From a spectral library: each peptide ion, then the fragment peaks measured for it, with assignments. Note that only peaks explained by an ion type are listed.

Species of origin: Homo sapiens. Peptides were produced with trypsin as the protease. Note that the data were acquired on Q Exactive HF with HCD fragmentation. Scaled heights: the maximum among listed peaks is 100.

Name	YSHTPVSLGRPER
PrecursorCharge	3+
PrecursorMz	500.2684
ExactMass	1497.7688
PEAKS
m=110.072 h=42 imm H,
m=112.089 h=2 imm R-NH3,
m=136.076 h=25 imm Y,
m=143.118 h=1 internal LG-CO,
m=169.134 h=7 internal PV-CO,
m=171.112 h=1 internal LG,
m=175.120 h=15 y1,
m=197.129 h=2 internal PV,
m=199.107 h=2 internal TP,
m=207.087 h=2 internal SH-H2O,
m=211.118 h=4 internal HT-CO,
m=221.103 h=1 internal HT-H2O,
m=223.110 h=9 a2,
m=225.099 h=14 internal SH,
m=239.115 h=17 internal HT,
m=251.104 h=3 b2,
m=284.161 h=1 internal PVS,
m=370.152 h=8 b3-H2O,
m=388.163 h=8 b3,
m=401.217 h=7 y3,
m=407.732 h=3 y7^2,
m=416.901 h=13 y11^3,
m=443.227 h=1 b8^2,
m=445.911 h=8 y12^3,
m=457.270 h=3 y8^2,
m=471.203 h=1 b4-H2O,
m=489.212 h=4 b4,
m=494.263 h=8 precursor-H2O^3,
m=496.789 h=2 y9-H2O^2,
m=497.281 h=5 y9-NH3^2,
m=505.793 h=100 y9^2,
m=547.311 h=7 y10-H2O^2,
m=556.317 h=57 y10^2,
m=597.312 h=8 y5-NH3,
m=610.367 h=1 internal PVSLGR,
m=614.339 h=2 y5,
m=615.845 h=8 y11-H2O^2,
m=624.849 h=13 y11^2,
m=659.363 h=3 y12-H2O^2,
m=668.362 h=9 y12^2,
m=797.430 h=9 y7-NH3,
m=896.500 h=2 y8-NH3,
m=993.556 h=2 y9-NH3,
m=1010.579 h=4 y9
Match confidence: very high